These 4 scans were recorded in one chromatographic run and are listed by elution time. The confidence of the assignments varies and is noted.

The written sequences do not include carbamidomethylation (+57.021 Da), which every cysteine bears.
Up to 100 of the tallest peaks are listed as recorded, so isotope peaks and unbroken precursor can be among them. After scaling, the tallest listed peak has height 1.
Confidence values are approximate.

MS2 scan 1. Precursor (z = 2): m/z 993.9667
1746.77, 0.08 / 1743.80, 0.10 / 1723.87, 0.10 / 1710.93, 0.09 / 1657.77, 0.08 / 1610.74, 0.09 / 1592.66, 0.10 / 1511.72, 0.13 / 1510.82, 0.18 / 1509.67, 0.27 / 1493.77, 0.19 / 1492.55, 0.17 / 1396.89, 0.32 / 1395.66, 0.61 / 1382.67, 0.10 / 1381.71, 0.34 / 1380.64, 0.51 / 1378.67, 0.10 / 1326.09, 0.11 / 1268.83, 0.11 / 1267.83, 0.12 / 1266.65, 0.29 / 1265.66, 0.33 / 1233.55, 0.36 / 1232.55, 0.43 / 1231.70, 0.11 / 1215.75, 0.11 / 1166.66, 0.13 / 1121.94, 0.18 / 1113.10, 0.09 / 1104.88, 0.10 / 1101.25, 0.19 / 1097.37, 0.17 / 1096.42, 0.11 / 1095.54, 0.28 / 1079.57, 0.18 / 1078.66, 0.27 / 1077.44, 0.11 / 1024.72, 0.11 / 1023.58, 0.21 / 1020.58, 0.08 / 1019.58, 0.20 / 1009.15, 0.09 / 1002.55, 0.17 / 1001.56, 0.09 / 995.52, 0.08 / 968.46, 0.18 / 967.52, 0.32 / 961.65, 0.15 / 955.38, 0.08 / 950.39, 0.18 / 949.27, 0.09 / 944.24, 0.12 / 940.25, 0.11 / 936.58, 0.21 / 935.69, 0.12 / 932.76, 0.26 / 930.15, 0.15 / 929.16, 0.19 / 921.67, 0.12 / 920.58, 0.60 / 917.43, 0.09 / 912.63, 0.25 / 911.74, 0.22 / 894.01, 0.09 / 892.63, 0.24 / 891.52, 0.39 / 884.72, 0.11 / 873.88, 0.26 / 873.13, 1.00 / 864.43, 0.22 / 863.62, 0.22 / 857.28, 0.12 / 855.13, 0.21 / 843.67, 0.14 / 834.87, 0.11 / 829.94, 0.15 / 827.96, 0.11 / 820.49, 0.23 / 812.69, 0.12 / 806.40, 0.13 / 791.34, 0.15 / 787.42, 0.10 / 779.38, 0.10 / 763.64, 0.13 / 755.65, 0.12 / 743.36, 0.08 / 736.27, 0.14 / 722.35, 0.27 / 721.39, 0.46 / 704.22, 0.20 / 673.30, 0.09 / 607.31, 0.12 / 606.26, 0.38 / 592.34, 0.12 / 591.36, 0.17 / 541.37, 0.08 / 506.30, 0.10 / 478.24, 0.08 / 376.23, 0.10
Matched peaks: 376.23: y3, 591.36: b5, 606.26: y5, 607.31: y5 13C, 721.39: y6, 722.35: y6 13C, 820.49: y7, 873.13: y14²⁺, 891.52: b7, 892.63: b7 13C, 920.58: b15²⁺, 967.52: y8, 968.46: y8 13C, 1001.56: b8-H2O, 1002.55: b8-NH3, 1019.58: b8, 1020.58: b8 13C, 1095.54: y9, 1096.42: y9 13C, 1166.66: b9, 1232.55: y10, 1233.55: y10 13C, 1265.66: b10, 1266.65: b10 13C, 1378.67: y11-NH3, 1380.64: b11, 1381.71: b11 13C, 1395.66: y11, 1509.67: b12, 1610.74: b13, 1657.77: y13
Putative IDs:
* LKSFDYHQFVDETNDK at M+1 (0.99)
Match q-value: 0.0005; Taxon: Homo sapiens

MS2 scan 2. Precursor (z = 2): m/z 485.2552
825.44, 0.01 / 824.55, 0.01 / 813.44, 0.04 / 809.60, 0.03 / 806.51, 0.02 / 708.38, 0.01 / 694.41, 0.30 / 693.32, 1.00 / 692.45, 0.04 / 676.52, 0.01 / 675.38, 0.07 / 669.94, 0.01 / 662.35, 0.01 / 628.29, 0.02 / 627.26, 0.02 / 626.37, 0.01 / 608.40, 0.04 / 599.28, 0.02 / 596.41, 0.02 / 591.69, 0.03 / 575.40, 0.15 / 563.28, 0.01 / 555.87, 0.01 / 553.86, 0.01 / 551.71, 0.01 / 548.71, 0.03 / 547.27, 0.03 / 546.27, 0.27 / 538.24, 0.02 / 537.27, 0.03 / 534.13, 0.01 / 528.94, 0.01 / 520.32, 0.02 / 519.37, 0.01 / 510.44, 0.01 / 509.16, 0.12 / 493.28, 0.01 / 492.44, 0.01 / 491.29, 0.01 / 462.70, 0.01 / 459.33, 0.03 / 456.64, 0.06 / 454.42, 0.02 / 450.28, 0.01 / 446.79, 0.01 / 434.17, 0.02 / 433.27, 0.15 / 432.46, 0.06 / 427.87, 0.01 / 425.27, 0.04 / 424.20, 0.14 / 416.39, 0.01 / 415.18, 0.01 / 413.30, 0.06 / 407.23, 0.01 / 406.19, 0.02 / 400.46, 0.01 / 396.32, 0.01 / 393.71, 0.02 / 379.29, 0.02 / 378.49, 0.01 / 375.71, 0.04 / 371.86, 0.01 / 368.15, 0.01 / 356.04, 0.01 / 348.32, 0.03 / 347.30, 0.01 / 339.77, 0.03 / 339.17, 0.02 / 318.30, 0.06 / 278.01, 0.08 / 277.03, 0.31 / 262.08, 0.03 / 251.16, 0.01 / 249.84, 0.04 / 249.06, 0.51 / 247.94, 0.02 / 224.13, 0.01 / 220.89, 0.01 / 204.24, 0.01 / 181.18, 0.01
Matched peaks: 249.06: a2, 277.03: b2, 318.30: y3, 406.19: b3-H2O, 407.23: b3-H2O 13C, 424.20: b3, 425.27: b3 13C, 433.27: y4, 434.17: y4 13C, 537.27: b4, 546.27: y5, 547.27: y5 13C, 675.38: y6-H2O, 676.52: y6-H2O 13C, 693.32: y6, 694.41: y6 13C, 806.51: y7
Putative IDs:
* YLFLN(deam)GNK (0.95)
* YLFLNGN(deam)K (0.05)
Too few site-determining ions to place the modification firmly.
Taxon: Homo sapiens

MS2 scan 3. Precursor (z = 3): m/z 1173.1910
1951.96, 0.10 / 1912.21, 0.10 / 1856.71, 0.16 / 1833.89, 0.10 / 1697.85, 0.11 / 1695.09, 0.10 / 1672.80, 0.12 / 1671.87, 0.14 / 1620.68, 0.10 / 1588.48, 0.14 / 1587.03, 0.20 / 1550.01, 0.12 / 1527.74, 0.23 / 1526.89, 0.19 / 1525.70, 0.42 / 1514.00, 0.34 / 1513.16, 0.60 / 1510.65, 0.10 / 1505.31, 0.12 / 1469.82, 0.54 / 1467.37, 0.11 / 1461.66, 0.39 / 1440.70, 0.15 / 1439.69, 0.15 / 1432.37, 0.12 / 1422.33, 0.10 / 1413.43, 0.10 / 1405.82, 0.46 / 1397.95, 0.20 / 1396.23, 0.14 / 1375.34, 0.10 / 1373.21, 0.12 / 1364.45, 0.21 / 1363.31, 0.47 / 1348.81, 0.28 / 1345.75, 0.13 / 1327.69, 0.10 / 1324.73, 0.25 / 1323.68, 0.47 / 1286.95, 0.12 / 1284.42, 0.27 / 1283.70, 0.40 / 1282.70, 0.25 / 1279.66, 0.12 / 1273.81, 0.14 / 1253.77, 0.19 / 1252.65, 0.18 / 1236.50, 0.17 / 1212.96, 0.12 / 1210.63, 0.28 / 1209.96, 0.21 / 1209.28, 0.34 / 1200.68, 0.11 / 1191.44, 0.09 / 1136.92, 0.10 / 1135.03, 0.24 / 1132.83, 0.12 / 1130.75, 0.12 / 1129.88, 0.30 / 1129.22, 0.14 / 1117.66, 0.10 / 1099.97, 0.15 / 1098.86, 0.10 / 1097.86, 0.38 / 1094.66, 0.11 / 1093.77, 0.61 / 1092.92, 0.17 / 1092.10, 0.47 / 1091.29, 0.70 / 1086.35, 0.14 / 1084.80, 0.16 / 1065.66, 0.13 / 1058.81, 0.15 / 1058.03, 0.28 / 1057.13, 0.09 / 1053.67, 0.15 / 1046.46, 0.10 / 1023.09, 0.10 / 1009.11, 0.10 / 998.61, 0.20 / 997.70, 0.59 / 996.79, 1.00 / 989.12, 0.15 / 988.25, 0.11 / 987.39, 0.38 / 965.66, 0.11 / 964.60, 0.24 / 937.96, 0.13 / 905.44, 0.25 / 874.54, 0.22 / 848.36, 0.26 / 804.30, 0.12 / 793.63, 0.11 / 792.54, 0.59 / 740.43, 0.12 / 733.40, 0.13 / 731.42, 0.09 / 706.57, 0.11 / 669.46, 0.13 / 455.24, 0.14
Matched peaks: 792.54: y8, 793.63: y8 13C, 848.36: y16²⁺, 964.60: y10, 965.66: y10 13C, 996.79: y19²⁺, 1065.66: y20²⁺, 1091.29: y30³⁺, 1093.77: y11, 1094.66: y11 13C, 1097.86: b19²⁺, 1129.88: y22²⁺ or y31³⁺, 1209.96: y23²⁺, 1212.96: b21²⁺, 1253.77: y12, 1348.81: y25²⁺, 1405.82: y26²⁺, 1439.69: y14, 1440.70: y14 13C, 1469.82: y27²⁺, 1513.16: y28²⁺, 1525.70: b13, 1526.89: b13 13C, 1587.03: y29²⁺
Putative IDs:
* MDVFSQNMFCAGHPSLKQDACQ(deam)GDSGGVFAVR (0.60)
* MDVFSQNMFCAGHPSLKQ(deam)DACQGDSGGVFAVR (0.15)
* MDVFSQNMFCAGHPSLKQDACQGDSGGVFAVR at M+1 (0.10)
Taxon: Homo sapiens

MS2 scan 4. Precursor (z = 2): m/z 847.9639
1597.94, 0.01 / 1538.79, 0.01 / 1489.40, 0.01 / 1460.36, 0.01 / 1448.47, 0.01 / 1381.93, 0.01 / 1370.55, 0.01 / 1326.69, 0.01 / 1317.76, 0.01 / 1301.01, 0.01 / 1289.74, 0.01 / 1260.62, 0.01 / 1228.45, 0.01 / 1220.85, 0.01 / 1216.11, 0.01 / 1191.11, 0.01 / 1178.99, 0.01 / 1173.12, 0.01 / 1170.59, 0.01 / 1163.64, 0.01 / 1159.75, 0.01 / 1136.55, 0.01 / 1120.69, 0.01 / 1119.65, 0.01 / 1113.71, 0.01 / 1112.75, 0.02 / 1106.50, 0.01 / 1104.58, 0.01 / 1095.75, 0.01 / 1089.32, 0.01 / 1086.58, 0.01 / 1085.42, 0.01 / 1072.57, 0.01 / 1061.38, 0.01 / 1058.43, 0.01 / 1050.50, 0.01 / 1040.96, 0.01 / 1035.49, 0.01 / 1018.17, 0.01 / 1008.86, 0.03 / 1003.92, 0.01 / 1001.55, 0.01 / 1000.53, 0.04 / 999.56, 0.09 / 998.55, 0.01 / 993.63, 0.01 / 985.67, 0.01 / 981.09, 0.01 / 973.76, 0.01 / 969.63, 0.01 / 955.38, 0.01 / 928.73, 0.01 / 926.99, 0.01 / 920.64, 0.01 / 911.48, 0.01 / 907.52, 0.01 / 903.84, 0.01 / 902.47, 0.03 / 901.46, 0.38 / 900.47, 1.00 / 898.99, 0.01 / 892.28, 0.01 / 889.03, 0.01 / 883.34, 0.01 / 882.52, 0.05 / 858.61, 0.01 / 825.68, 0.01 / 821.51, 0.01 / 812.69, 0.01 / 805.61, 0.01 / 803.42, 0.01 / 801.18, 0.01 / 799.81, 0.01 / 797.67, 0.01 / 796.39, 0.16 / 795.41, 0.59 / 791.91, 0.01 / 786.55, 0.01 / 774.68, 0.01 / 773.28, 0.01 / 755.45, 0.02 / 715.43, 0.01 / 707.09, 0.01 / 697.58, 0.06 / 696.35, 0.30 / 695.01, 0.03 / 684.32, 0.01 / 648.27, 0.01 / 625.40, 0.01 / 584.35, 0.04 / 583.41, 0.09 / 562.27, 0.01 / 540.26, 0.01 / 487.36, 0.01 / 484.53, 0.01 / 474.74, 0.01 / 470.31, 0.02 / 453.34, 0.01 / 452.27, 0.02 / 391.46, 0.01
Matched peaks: 452.27: b5-H2O, 453.34: b5-H2O 13C, 583.41: b6, 584.35: b6 13C, 696.35: b7, 795.41: b8, 796.39: b8 13C, 882.52: y8-H2O, 883.34: y8-H2O 13C, 900.47: y8, 901.46: y8 13C, 999.56: y9, 1000.53: y9 13C, 1112.75: y10, 1113.71: y10 13C
Putative IDs:
* (fo)-GIISALLVPPETEEAK (0.40)

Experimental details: This sample is of Homo sapiens origin. Plasma proteomics of human participants challenged with wild-type toxigenic or toxin-negative Salmonella Typhi, compared with uninfected baseline samples. The study asks which host proteins are released in response to typhoid toxin during bacteraemia. Conditions of this sample: material: blood plasma, immunodepleted of 14 abundant proteins. The protein sample was treated with trypsin for digestion. How were the spectra acquired? On LTQ Orbitrap Elite, using CID. Fragment m/z values are accurate only to about 0.5.